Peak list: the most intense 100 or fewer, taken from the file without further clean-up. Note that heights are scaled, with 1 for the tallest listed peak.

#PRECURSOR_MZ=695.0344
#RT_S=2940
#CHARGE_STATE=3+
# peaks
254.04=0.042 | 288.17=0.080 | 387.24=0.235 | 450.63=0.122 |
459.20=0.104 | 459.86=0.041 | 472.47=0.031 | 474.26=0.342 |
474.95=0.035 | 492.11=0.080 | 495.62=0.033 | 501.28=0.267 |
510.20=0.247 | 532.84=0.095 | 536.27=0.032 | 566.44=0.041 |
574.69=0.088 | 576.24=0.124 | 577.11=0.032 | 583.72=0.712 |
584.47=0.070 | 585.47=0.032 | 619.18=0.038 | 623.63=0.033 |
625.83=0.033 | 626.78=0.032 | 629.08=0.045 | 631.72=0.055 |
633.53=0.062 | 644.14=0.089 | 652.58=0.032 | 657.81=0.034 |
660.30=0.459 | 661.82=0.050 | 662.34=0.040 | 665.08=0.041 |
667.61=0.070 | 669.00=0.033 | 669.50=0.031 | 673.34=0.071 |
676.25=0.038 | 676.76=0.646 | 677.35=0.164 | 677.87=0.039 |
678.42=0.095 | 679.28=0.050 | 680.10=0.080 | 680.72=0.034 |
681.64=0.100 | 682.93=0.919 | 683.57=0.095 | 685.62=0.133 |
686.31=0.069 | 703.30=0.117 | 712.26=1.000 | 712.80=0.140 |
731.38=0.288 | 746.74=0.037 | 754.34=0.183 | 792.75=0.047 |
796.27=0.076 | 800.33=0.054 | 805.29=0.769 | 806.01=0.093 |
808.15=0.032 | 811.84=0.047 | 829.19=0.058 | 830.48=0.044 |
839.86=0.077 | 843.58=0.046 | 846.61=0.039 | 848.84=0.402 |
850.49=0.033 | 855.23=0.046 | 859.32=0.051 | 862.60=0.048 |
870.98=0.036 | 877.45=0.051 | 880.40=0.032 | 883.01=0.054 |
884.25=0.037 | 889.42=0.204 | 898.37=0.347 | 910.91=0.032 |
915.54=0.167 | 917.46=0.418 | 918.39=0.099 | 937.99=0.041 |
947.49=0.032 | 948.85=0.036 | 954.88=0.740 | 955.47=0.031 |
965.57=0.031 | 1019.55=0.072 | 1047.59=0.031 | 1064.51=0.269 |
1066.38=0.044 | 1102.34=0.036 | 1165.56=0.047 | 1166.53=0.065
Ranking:
#1 RPPPQPGSTTFWAWSVLR | 0.99
PTMs: none | Molecular formula: C98H143N27O24 | Theoretical neutral mass: 2082.0799 Da | Precursor error: +0.7 ppm | Explained intensity: 65% | Backbone bonds with an ion: 12 of 17 | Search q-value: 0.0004 | Protein: Immunoglobulin delta heavy chain (P0DOX3) | Position in protein: 453-470 | Protein's organism: Homo sapiens | Specificity: one end was not made by the enzyme | Order not fixed by the main ion series: R1-P2, P3-Q5, G7-T9
Fragment ions: {"254.04": "b2", "288.17": "y2", "387.24": "y3", "459.20": "y7^2", "474.26": "y4", "501.28": "b10-H2O^2", "510.20": "b10^2", "532.84": "y8^2", "576.24": "b5", "577.11": "b5 13C", "583.72": "b11^2 or y9^2", "660.30": "y5", "673.34": "b6", "676.76": "b12^2", "703.30": "b13-H2O^2", "712.26": "b13^2", "731.38": "y6", "754.34": "y13^2", "800.33": "b8-NH3", "805.29": "b14^2", "848.84": "b15^2", "889.42": "b16-H2O^2", "898.37": "b16^2", "915.54": "y16^2", "917.46": "y7", "954.88": "b17^2", "1019.55": "b10", "1064.51": "y8", "1165.56": "y9", "1166.53": "b11"}

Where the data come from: Taxonomy: Homo sapiens. Recorded for this sample: material: blood serum; extract: monomeric IgA1 fraction. The digestion used trypsin. What were the spectra measured on? LTQ Orbitrap Velos. Fragment m/z values are accurate only to about 0.5.